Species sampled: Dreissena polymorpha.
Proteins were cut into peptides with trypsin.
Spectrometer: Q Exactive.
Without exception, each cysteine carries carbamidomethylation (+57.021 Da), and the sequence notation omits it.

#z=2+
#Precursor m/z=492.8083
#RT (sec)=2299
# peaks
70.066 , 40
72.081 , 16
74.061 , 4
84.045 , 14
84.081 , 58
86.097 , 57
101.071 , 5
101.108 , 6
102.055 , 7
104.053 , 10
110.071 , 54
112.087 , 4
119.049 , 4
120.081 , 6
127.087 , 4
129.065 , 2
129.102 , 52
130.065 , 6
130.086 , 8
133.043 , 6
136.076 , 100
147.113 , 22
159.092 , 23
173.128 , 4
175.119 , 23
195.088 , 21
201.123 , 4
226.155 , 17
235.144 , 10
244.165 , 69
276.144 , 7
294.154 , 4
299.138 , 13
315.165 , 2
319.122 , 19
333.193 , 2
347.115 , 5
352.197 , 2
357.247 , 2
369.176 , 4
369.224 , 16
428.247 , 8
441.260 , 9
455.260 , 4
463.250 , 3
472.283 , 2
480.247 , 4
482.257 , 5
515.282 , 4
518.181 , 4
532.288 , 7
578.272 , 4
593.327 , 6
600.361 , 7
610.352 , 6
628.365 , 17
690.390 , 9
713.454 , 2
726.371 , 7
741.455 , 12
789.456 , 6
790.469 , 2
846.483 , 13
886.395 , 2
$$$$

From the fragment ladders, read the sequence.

A precursor at m/z 492.8083 with charge 2+ means a neutral mass of 983.602 Da.

Starting from water plus a proton (19.018), the y series reads from the C-terminus:
y1 147.113: +128.095 = K
y2 244.165: +97.052 = P
y3 357.247: +113.082 = L/I
Step from the final y ion to the whole peptide (MH+): 627.36 = residues not identified by this step

Reading the b ions from the N-terminus, with a proton (1.007) as the start:
b? 315.165: +314.158 = a gap that may be K + W, or Q + W (this step gives no order)
b? 428.247: +113.082 = L/I
b? 515.282: +87.035 = S
b? 628.365: +113.083 = L/I
b? 741.455: +113.090 = L/I
Spacing between the final b ion and MH+ minus water: 225.14 = a gap that may be K + P (this step gives no order)

Together the steps give <gap 314.158>LSLLPK, with each open stretch written as its mass. L stands for leucine or isoleucine, which have the same mass.

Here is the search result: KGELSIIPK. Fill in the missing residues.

The gap of 314.158 is KGE, calculated 314.159.
Total: 983.602 Da calculated, 983.602 Da from the precursor.

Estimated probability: 0.99
Peak annotations:
147.113: y1
244.165: y2
357.247: y3
315.165: b3
428.247: b4
515.282: b5
628.365: b6
741.455: b7
129.102: y1-H2O
130.086: y1-NH3
226.155: y2-H2O
610.352: b6-H2O
101.108: a1
713.454: a7
70.066: P immonium
84.045: E-H2O immonium
84.081: K-NH3 immonium
86.097: L/I immonium
102.055: E immonium
Probable second peptide in the scan: YYVYCGHYPPR [z=3] - y1 175.119, y3 369.224, y4 532.288, y6 726.371, y7 886.395